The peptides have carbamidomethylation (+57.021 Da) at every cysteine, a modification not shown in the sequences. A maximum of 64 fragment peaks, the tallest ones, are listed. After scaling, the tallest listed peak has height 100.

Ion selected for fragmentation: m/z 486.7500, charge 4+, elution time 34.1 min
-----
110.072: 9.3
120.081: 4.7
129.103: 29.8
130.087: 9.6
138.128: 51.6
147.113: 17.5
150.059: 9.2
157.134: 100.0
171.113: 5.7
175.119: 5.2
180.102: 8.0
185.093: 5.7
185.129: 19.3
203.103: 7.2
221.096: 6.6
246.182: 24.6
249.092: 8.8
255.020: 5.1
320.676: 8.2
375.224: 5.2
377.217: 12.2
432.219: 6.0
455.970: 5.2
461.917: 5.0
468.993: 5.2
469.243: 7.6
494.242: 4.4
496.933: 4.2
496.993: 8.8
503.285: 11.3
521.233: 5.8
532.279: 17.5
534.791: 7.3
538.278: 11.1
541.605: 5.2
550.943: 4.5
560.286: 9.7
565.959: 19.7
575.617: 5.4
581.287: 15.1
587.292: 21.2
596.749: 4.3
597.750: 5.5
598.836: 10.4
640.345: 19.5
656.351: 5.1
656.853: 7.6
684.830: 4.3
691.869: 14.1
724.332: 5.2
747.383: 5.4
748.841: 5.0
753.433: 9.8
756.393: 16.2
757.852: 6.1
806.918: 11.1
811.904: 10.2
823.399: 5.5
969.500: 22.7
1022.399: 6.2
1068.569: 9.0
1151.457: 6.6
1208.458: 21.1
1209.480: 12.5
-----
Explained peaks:
immonium H: 110.072
y_1-H2O+: 129.103
y_1-NH3+: 130.087
y_1+: 147.113
a_2+: 157.134
b_2+: 185.129
int(M(+15.99)T-CO): 221.096
y_2+: 246.182
int(M(+15.99)T): 249.092
y_5++: 320.676
y_3+: 375.224
y_6++: 377.217
y_16++++: 468.993
y_16++++ M+1: 469.243
y_4+: 503.285
y_9++: 534.791
y_14+++: 538.278
y_15+++: 587.292
y_10++: 598.836
y_5+: 640.345
y_11++: 656.351
y_11++ M+1: 656.853
y_12++: 691.869
y_13-H2O++: 747.383
y_6+: 753.433
y_13++: 756.393
y_14++: 806.918
y_8+: 969.500
y_9+: 1068.569
Best match: AIM(+15.99)TEADKVSELHQEVK, high, 99%
Calculated mass: 1942.9670 Da; Share of listed intensity explained: 59%; Protein: Protein kinase C and casein kinase substrate in neurons protein 1 (PACSIN1, Q9BY11); Taxon: Homo sapiens

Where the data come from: The biological source of the sample is Homo sapiens. Precursors were fragmented using HCD.